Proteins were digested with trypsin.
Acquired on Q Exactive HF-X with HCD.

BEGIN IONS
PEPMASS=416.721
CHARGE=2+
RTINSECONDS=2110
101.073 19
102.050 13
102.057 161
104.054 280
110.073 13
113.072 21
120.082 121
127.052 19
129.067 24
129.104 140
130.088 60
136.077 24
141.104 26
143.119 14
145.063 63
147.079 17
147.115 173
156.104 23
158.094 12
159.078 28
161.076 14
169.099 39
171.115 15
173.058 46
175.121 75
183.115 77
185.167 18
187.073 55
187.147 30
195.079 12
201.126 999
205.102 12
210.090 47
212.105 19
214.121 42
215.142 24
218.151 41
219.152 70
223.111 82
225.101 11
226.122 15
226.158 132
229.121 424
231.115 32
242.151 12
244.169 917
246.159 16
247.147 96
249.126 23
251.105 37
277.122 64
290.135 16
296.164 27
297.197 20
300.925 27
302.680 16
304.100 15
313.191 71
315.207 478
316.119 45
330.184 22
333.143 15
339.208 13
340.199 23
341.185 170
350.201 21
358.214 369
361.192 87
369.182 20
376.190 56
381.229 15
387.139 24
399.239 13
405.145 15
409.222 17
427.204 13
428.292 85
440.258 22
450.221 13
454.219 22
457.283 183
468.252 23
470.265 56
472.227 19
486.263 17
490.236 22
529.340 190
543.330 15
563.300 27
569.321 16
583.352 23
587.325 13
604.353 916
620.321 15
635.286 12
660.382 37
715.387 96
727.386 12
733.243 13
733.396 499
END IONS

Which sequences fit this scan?
#1 DGMTLPAK 0.99

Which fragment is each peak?
104.054	imm M
129.104	y1-H2O
130.088	y1-NH3
145.063	a2
147.115	y1
173.058	b2
201.126	y2-NH3
218.151	y2
297.197	y3-H2O
304.100	b3
315.207	y3
350.201	y7-H2O^2+
387.139	b4-H2O
405.145	b4
428.292	y4
529.340	y5
660.382	y6
Further peaks fit a co-eluting peptide: VEFVNPK, 2+, precursor 416.74. Ions: b2 229.121, y2 244.169, y3 358.214, b3 376.190, y4 457.283, y5 604.353, y6 733.396